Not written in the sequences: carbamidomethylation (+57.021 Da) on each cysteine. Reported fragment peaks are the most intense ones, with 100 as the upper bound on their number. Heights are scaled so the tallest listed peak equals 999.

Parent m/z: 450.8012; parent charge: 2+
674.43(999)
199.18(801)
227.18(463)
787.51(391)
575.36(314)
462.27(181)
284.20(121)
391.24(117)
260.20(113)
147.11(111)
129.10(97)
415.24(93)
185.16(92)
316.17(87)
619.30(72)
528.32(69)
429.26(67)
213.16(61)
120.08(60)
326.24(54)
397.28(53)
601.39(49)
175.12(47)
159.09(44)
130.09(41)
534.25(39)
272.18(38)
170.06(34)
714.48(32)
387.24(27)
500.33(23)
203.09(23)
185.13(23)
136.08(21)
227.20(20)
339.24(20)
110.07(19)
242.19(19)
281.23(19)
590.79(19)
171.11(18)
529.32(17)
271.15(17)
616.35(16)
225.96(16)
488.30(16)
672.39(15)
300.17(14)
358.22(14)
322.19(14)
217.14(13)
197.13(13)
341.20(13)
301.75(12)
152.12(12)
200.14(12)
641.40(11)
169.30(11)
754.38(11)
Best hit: ILVLAMLK (99%)
Formula: C43H81N9O9S | Cleavages seen: 7 of 7 | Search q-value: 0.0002 | Observed mass: 899.588 Da
Fragment annotation:
y1-H2O: 129.10
y1-NH3: 130.09
y1: 147.11
int(LA): 185.13
int(LV-CO): 185.16
a2: 199.18
int(AM): 203.09
int(LV): 213.16
b2: 227.18
y2-H2O: 242.19
y2: 260.20
int(VLA): 284.20
int(LAM): 316.17
b3: 326.24
y3: 391.24
int(LVLA): 397.28
int(VLAM): 415.24
int(LAML): 429.26
y4: 462.27
y5: 575.36
b6: 641.40
y6: 674.43
y7: 787.51

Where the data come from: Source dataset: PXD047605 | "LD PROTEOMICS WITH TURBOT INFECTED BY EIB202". In terms of species, the sample is from Scophthalmus maximus. Sample details: material: liver lipid droplets; time: 48 hours post-injection; treatment: PBS injection (control). The protease used was trypsin. Spectra were recorded on Q Exactive HF using HCD fragmentation.